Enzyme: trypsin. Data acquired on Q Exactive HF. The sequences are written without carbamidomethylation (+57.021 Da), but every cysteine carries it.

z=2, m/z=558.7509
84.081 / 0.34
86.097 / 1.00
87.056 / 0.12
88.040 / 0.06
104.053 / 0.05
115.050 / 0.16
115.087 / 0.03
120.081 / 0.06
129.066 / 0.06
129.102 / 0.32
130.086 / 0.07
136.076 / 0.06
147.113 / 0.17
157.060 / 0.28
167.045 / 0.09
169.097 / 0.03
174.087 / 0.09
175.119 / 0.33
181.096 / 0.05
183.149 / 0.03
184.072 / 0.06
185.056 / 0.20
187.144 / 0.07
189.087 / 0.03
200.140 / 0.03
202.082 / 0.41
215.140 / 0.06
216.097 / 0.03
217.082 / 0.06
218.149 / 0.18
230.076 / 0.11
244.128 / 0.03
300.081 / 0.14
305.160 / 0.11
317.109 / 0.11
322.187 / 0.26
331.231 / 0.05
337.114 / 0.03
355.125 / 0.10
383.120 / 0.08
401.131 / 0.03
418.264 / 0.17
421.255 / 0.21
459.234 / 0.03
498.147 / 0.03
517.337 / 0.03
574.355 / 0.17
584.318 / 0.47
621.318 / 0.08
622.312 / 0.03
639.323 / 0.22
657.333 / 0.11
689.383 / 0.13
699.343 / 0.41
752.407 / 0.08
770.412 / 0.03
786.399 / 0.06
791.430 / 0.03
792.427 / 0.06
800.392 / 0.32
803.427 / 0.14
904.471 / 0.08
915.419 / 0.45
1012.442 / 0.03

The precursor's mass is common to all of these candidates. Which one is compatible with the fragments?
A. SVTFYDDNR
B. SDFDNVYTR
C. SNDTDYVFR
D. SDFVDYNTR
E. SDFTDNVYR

SNDTDYVFR, choice C. In terms of matched b and y ions, the counts are 1 for A, 1 for B, 9 for C, 1 for D and 1 for E.

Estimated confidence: firm
Peak labels:
- y1, 175.119
- y2, 322.187
- y3, 421.255
- y4, 584.318
- y5, 699.343
- y6, 800.392
- y7, 915.419
- b2, 202.082
- b3, 317.109
- y2-NH3, 305.160
- y8-NH3, 1012.442
- b2-H2O, 184.072
- b2-NH3, 185.056
- b3-NH3, 300.081
- b4-NH3, 401.131
- a2, 174.087
- internal DT-CO, 189.087
- internal DT, 217.082
- internal ND, 230.076
- imm. N, 87.056
- imm. D, 88.040
- imm. F, 120.081
- imm. Y, 136.076